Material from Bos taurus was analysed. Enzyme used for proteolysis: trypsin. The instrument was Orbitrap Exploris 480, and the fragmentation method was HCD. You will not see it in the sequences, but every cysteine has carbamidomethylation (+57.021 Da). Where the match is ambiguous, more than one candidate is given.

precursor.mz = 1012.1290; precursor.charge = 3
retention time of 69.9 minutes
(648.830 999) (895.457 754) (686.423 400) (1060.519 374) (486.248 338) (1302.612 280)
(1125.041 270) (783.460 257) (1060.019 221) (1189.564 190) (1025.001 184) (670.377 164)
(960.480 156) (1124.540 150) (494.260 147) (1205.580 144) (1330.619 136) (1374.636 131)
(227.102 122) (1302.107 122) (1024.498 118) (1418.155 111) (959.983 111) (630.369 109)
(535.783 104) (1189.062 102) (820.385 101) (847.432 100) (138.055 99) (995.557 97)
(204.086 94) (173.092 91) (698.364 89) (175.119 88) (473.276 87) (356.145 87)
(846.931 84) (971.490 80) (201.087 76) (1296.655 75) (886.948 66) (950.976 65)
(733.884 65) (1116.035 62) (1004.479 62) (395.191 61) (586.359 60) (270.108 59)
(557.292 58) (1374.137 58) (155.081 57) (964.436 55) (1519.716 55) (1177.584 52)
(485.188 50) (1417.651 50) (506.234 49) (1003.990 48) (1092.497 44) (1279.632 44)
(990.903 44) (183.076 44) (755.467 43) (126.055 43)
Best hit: EASSGPEEEAEEPPEAVPEVPEDEAVRR
Chance of being right: 99%
Mods: none
Precursor mass error: -1.2 ppm
Bond coverage: 18 of 27
Source protein: Retinol-binding protein 3 (RBP3, P12661)
Protein positions: 394-421
Protein's organism: Bos taurus
Order not shown by the fragments: E1-A2, P6-E7, P14-E15, P18-E19, P21-D23, E24-R27
Labelled peaks: 155.081 -> int GP | 173.092 -> a_2 | 175.119 -> y_1 | 183.076 -> b_2-H2O | 201.087 -> b_2 | 227.102 -> int PE | 270.108 -> b_3-H2O | 356.145 -> int PEE | 395.191 -> int PPEA | 485.188 -> int PEEE | 486.248 -> y_8++ | 494.260 -> int PPEAV | 535.783 -> y_9++ | 630.369 -> y_5 | 648.830 -> y_11++ | 698.364 -> y_12++ | 733.884 -> y_13++ | 846.931 -> y_15++ | 847.432 -> y_15++ isotope | 886.948 -> y_16-NH3++ | 895.457 -> y_16++ | 950.976 -> y_17-H2O++ | 959.983 -> y_17++ | 960.480 -> y_17++ isotope | 971.490 -> y_8 | 1024.498 -> y_18++ | 1025.001 -> y_18++ isotope | 1060.019 -> y_19++ | 1060.519 -> y_19++ isotope | 1116.035 -> y_20-NH3++ | 1124.540 -> y_20++ | 1125.041 -> y_20++ isotope | 1189.062 -> y_21++ | 1189.564 -> y_21++ isotope | 1279.632 -> y_11-NH3 | 1296.655 -> y_11 | 1302.107 -> y_23++ | 1302.612 -> y_23++ isotope | 1330.619 -> y_24++ | 1374.137 -> y_25++ | 1374.636 -> y_25++ isotope | 1417.651 -> y_26++ | 1418.155 -> y_26++ isotope